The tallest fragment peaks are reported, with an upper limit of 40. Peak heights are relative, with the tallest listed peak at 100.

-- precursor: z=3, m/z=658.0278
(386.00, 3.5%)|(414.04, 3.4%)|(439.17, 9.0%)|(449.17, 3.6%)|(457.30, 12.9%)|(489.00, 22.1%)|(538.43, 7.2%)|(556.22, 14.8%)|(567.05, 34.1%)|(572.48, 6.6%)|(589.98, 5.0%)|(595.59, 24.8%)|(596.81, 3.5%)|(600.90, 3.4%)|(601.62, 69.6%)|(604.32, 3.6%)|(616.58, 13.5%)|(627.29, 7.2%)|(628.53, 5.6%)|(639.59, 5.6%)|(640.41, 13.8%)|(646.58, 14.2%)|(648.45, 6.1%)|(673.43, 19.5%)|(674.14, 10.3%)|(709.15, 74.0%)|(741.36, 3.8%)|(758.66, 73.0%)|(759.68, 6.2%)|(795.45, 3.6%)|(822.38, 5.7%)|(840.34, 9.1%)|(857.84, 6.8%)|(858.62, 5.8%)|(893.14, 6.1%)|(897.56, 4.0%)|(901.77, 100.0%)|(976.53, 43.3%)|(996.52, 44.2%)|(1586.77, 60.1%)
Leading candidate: AVSQAVANVRPGSSPAVYAK, high, 99%
PTMs: none
Molecular formula: C86H142N26O27
Protein's organism: Trichonephila clavipes
Measured neutral mass: 1971.062 Da
Termini: one end was not made by the enzyme
Fragment annotation:
386.00 → b4
439.17 → b5-H2O
457.30 → b5
489.00 → y10 2+
556.22 → b6
567.05 → y11 2+
572.48 → y17 3+
601.62 → y18 3+
616.58 → y12 2+
627.29 → b7
648.45 → y6
673.43 → y13 2+
709.15 → y14 2+
741.36 → b8
758.66 → y15 2+
840.34 → b9
857.84 → y17 2+
901.77 → y18 2+
976.53 → y10
996.52 → b10
1586.77 → y16

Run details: Material from Trichonephila clavipes was analysed. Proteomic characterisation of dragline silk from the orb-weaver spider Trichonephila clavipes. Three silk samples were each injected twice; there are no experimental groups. The sample: material: dragline silk. The peptides result from digestion with trypsin. Run on LTQ Orbitrap. Low-resolution MS/MS; allow 0.5 m/z on fragment masses.